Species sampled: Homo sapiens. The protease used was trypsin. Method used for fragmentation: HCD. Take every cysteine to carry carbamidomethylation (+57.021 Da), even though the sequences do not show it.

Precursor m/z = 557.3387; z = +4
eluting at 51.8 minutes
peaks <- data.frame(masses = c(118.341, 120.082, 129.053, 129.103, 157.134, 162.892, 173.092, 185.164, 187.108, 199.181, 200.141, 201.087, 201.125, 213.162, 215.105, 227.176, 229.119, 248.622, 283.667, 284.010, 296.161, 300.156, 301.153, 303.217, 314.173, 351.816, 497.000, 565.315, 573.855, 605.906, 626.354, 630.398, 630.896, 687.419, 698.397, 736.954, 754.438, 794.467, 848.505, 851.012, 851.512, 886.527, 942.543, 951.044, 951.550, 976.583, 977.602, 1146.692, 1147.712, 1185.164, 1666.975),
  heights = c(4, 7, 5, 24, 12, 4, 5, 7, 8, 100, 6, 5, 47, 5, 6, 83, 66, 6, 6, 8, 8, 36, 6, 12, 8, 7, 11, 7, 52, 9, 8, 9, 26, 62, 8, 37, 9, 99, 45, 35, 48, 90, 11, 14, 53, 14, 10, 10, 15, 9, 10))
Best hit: LLVEALDVNIGIKGLIFDRK [confident, 99%]
Modified residues: none; Formula: C103H176N26O28; Calculated mass: 2225.3147 Da; Error: +4.9 ppm; Intensity explained: 80%; Bond coverage: 12 of 19; Species: Homo sapiens; Neutral mass: 2225.326 Da; Order taken from the database: G11-K13, G14-I16, F17-D18, R19-K20
Ion assignments: [(120.082, "imm. F"), (129.103, "y1-H2O"), (173.092, "int. EA-CO"), (185.164, "int. LV-CO"), (187.108, "int. DV-CO"), (199.181, "a2"), (201.087, "int. EA"), (201.125, "int. VE-CO"), (213.162, "int. LV"), (215.105, "int. DV"), (227.176, "b2"), (229.119, "int. VE"), (296.161, "int. EAL-H2O"), (300.156, "int. VEA"), (303.217, "y2"), (314.173, "int. EAL"), (565.315, "y4"), (573.855, "y10^2"), (630.398, "y11^2"), (687.419, "y12^2"), (736.954, "y13^2"), (754.438, "b7"), (794.467, "y14^2"), (848.505, "y7"), (851.012, "y15^2"), (851.512, "y15^2 iso1"), (886.527, "y16^2"), (942.543, "y17-NH3^2"), (951.044, "y17^2"), (1146.692, "y10")]